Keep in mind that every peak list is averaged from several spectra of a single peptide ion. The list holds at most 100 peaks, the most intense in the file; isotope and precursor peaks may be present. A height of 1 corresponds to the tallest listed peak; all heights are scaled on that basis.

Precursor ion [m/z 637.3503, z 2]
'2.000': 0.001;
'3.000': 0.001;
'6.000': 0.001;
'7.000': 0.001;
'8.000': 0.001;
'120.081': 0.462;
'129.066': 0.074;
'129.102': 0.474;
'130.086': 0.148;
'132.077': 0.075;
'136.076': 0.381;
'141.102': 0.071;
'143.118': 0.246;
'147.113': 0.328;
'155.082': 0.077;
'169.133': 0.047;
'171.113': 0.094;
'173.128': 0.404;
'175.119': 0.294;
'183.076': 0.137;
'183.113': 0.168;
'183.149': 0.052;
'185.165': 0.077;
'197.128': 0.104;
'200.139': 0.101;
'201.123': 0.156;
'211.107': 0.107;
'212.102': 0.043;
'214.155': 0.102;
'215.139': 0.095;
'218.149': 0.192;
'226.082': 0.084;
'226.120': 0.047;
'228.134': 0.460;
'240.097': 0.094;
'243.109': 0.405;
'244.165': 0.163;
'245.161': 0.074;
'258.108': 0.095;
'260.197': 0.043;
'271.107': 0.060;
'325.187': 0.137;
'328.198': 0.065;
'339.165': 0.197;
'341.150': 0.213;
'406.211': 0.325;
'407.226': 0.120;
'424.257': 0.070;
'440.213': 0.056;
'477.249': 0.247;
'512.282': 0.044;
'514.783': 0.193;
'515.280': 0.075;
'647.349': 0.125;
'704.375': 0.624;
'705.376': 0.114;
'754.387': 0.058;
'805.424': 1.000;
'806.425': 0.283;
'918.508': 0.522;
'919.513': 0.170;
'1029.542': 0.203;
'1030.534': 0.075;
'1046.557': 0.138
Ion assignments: internal AG 129.066, y_1-H2O 129.102, y_1-NH3 130.086, internal GL-CO 143.118, y_1 147.113, internal GL 171.113, internal LT-H2O 197.128, a_2 200.139, y_2-NH3 201.123, b_2-NH3 211.107, internal LT 215.139, y_2 218.149, b_2 228.134, internal NQ 243.109, a_3 328.198, b_3-NH3 339.165, y_4 406.211, y_5 477.249, y_11-H2O++ 514.783, y_11-H2O++ isotope 515.280, y_7 647.349, y_8 704.375, y_8 isotope 705.376, y_9 805.424, y_9 isotope 806.425, y_10 918.508, y_10 isotope 919.513, y_11-NH3 1029.542, y_11-NH3 isotope 1030.534, y_11 1046.557
Interpretation: INQLTGGLAGMAK (confident)
Formula: C54H96N16O17S
Calculated monoisotopic mass: 1272.6860 Da
Matched intensity: 66%
Bonds covered: 9 of 12
Protein match: Dihydrolipoyl dehydrogenase (lpdA, P0A9P0)
Protein's organism: Escherichia coli

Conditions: The sample was taken from Escherichia coli. The fragmentation method was HCD.